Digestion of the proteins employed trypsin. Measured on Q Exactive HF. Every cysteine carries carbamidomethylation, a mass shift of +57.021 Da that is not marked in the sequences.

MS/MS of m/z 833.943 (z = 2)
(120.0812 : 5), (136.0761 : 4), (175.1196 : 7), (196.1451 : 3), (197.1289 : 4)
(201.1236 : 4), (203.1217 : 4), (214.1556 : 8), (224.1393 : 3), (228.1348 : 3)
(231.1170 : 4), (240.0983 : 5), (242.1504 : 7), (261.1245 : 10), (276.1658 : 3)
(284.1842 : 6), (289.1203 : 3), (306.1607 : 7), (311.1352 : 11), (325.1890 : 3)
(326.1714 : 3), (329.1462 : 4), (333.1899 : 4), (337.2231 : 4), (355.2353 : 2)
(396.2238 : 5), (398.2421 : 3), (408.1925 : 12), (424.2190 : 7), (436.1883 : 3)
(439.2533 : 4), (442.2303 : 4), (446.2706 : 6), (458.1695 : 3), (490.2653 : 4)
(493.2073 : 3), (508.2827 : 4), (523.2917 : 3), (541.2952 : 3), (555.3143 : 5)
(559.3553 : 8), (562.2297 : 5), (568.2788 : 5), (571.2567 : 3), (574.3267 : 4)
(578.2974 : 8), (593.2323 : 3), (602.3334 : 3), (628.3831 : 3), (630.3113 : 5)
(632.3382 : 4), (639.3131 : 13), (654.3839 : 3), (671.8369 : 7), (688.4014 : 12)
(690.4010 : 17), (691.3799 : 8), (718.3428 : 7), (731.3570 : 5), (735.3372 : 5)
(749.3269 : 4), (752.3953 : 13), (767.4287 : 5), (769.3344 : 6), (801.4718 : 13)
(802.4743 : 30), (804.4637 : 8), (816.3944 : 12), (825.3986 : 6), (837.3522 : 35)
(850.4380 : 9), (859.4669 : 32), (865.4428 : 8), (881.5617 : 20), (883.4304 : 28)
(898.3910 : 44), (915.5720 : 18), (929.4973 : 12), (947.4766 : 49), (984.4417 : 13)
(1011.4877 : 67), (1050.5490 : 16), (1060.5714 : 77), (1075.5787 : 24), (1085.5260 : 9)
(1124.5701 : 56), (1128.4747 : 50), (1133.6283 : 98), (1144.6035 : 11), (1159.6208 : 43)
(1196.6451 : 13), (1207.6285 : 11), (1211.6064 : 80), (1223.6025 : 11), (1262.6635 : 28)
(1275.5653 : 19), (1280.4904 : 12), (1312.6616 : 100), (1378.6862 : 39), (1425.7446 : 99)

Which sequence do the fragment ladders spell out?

A precursor at m/z 833.943 with charge 2+ means a neutral mass of 1665.871 Da.

y series from the C-terminal end, starting value H2O + H+ (19.018):
y1 175.1196: +156.1018 = R
y2 276.1658: +101.0462 = T
y4 568.2788: +292.1130 = perhaps E + Y (order unknown)
y5 639.3131: +71.0343 = A
y6 752.3953: +113.0822 = L/I
y7 883.4304: +131.0351 = M
y8 1011.4877: +128.0573 = Q
y9 1124.5701: +113.0824 = L/I
y10 1211.6064: +87.0363 = S
y11 1312.6616: +101.0552 = T
y12 1425.7446: +113.0830 = L/I
From: last y ion; to: whole peptide (MH+); difference: 241.13 = perhaps L/I + Q (order unknown)

The b series is read from the N-terminus and starts from a proton (1.007):
b2 242.1504: +241.1431 = perhaps L/I + Q (order unknown)
b3 355.2353: +113.0849 = L/I
b 1262.6635: +907.4282 = an unread stretch
Interval from the last b ion to the full peptide (MH+ less H2O): 386.20 = an unread stretch

Given the precursor mass, the b ion at 1262.6635 and the y ion at 568.2788 break bonds that are 163.06 apart: Y
Given the precursor mass, the b ion at 1262.6635 and the y ion at 276.1658 break bonds that are 129.06 apart: E

Combined: <241.1431>LTSLQMLAYETR. These steps give only the mass of each gap. I and L are not distinguished.

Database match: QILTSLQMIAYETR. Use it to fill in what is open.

The gap of 241.1431 is QI, calculated 241.143.
The peptide's calculated mass is 1665.876 Da.

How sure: 0.90
Peak labels: 175.1196 [y1 +R] | 276.1658 [y2 +T] | 568.2788 [y4 +YE] | 639.3131 [y5 +A] | 752.3953 [y6 +I] | 883.4304 [y7 +M] | 1011.4877 [y8 +Q] | 1124.5701 [y9 +L] | 1211.6064 [y10 +S] | 1312.6616 [y11 +T] | 1425.7446 [y12 +L] | 242.1504 [b2 +QI] | 355.2353 [b3 +L] | 1262.6635 [b11] | 224.1393 [b2-H2O] | 337.2231 [b3-H2O] | 439.2533 [b4-NH3] | 767.4287 [b7-NH3] | 214.1556 [a2] | 136.0761 [imm Y]